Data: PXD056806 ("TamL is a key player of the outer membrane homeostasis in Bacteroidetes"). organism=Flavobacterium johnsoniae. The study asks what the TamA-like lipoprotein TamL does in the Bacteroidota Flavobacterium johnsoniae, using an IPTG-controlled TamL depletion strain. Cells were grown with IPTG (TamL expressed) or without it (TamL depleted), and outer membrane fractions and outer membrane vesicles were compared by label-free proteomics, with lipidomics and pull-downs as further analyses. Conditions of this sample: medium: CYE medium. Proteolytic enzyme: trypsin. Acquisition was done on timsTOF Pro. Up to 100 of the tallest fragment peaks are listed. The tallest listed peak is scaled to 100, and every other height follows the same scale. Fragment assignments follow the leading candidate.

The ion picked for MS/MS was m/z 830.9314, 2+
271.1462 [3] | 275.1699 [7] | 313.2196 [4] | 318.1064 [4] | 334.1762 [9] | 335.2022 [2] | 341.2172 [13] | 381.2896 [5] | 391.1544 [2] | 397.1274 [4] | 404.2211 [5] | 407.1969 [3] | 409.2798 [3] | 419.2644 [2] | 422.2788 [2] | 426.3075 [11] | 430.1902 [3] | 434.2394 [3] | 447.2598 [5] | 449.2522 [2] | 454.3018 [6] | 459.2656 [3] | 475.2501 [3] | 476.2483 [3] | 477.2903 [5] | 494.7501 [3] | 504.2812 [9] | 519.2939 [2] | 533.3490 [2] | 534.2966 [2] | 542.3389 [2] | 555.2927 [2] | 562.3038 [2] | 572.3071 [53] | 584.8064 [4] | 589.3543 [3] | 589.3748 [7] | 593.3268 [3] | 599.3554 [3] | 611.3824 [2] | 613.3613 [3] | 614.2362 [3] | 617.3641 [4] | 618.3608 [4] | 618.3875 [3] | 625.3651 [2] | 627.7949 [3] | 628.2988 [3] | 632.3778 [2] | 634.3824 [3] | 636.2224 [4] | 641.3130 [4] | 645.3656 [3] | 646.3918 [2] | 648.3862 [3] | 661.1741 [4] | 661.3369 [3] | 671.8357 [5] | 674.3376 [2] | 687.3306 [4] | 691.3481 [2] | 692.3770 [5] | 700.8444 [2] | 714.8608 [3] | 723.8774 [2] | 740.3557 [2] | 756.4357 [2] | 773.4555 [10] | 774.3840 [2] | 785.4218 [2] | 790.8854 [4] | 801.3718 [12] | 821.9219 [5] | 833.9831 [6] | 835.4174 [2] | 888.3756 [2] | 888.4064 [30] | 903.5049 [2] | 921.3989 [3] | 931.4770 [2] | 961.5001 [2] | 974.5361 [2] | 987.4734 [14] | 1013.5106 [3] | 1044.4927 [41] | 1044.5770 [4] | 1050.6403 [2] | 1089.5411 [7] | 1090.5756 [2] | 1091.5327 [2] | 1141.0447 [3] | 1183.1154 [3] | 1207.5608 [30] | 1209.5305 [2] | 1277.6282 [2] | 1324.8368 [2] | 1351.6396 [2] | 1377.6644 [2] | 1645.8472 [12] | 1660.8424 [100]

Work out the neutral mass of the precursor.
From (m/z − 1.00728) × 2 we get 1659.848 Da.

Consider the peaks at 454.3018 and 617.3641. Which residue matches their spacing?
The step is 163.0623; tyrosine (Y) has residue mass 163.0633 and matches it.

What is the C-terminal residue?
That is lysine (K).

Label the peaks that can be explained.
275.1699 = y2 +QK | 475.2501 = y4 +AE | 572.3071 = y5 +P | 687.3306 = y6 +D | 801.3718 = y7 +N | 888.4064 = y8 +S | 987.4734 = y9 +V | 1044.4927 = y10 +G | 1207.5608 = y11 +Y | 1377.6644 = y13 +GL | 774.3840 = y15^2 +GI | 341.2172 = b4 | 454.3018 = b5 +L | 617.3641 = b6 +Y | 773.4555 = b8 +GV | 974.5361 = b10 +SN | 599.3554 = b6-H2O | 426.3075 = a5 | 821.9219 = prec-H2O^2 | 1660.8424 = prec | 334.1762 = int(GLY) | 447.2598 = int(IGLY)

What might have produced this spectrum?
LGIGLYGVSNDPAEQK, 0.99

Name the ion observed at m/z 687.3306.
For m/z 687.3306, the assignment is y6: the last 6 residues (DPAEQK), charge 1+.

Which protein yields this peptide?
Alanine racemase (Fjoh_1318, A5FKC2), residues 677 to 692.

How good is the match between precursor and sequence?
The mass error is +0.9 ppm, as the calculated m/z is 830.9307.

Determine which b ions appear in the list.
b4, b5, b6, b8 and b10.